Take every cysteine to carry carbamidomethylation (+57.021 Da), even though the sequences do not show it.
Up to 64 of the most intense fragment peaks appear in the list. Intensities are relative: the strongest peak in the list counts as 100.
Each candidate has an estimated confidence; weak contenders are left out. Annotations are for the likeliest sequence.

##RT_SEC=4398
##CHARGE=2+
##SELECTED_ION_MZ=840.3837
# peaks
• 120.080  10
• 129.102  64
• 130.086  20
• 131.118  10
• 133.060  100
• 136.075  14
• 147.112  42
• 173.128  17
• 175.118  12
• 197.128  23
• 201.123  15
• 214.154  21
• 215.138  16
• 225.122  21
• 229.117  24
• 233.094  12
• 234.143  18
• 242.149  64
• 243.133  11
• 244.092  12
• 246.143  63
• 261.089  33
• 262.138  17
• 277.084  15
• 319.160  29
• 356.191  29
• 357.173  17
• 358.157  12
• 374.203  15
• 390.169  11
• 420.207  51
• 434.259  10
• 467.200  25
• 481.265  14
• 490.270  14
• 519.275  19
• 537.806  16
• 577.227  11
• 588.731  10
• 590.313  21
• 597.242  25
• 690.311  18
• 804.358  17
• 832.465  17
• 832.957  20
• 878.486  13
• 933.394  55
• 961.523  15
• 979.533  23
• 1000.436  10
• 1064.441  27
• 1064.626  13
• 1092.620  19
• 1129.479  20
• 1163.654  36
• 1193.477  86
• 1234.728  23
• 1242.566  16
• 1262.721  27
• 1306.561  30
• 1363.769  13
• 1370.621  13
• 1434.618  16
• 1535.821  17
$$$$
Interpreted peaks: y1 = 133.060, y2 = 246.143, y3 = 374.203, b5 = 577.227, b6 = 690.311, b7 = 804.358, b8 = 933.394, b8^2 = 467.200, b9 = 1064.441, b10 = 1193.477, b10^2 = 597.242, b11 = 1306.561, b12 = 1434.618, y2-17 = 229.117, y3-18 = 356.191, y3-17 = 357.173, b9-64 = 1000.436, b10-64 = 1129.479, b10-17^2 = 588.731, b11-64 = 1242.566, b12-64 = 1370.621
Ranked matches:
* KM[Oxidation]EGDLNEMEIQLN (prob. 99%)
Modifications: oxidation on M2
Chemical formula: C68H114N18O27S2
Theoretical neutral mass: 1678.7542 Da
Intensity explained: 41%
Cleavages seen: 9 of 13
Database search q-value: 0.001

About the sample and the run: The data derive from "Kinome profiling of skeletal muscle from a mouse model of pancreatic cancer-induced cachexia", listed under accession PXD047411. The sample originates from Mus musculus. Protein cleavage by trypsin. Acquisition: HCD on Q Exactive HF.